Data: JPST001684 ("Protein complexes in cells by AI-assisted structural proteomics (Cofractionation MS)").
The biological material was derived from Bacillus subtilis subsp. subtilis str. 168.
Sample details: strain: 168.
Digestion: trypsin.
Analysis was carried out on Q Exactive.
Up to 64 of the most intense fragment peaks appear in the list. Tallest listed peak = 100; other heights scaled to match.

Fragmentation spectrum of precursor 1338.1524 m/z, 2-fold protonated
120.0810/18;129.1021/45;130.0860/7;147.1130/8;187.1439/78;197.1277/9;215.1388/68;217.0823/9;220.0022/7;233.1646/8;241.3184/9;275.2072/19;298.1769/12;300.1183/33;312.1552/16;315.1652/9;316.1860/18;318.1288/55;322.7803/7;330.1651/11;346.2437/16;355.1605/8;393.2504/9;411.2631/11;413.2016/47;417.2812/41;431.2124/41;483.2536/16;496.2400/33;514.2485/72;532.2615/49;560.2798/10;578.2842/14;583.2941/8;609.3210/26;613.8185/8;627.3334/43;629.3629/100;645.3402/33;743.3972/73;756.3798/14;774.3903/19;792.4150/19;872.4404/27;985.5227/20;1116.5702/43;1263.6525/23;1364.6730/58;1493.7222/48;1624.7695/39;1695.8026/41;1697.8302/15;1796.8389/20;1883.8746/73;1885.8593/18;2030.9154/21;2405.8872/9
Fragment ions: 147.1130 y1 | 275.2072 y2 | 346.2437 y3 | 417.2812 y4 | 629.3629 y6 | 743.3972 y7 | 872.4404 y8 | 985.5227 y9 | 1116.5702 y10 | 1263.6525 y11 | 1364.6730 y12 | 1493.7222 y13 | 1624.7695 y14 | 1695.8026 y15 | 1796.8389 y16 | 1883.8746 y17 | 215.1388 b2 | 316.1860 b3 | 431.2124 b4 | 532.2615 b5 | 645.3402 b6 | 792.4150 b7 | 129.1021 y1-18 | 130.0860 y1-17 | 197.1277 b2-18 | 298.1769 b3-18 | 413.2016 b4-18 | 514.2485 b5-18 | 627.3334 b6-18 | 774.3903 b7-18 | 187.1439 a2 | 217.0823 int TD | 300.1183 int TDT-18 | 312.1552 int ITD-18 | 318.1288 int TDT | 330.1651 int ITD | 355.1605 int PDAA | 483.2536 int PDAAK | 120.0810 F immonium
Putative IDs:
- TITDTLFSTAMETFMLENPDAAKK, probability 0.99
PTMs: none | Calculated monoisotopic mass: 2674.2870 Da | Mass error: +1.2 ppm | Intensity explained: 85% | Bonds covered: 21 of 23 | From protein: DNA gyrase subunit B (gyrB, P05652) | Location: 351-374 | Taxon: Bacillus subtilis | Neutral mass: 2674.290 Da | Order taken from the database: T1-I2, P19-D20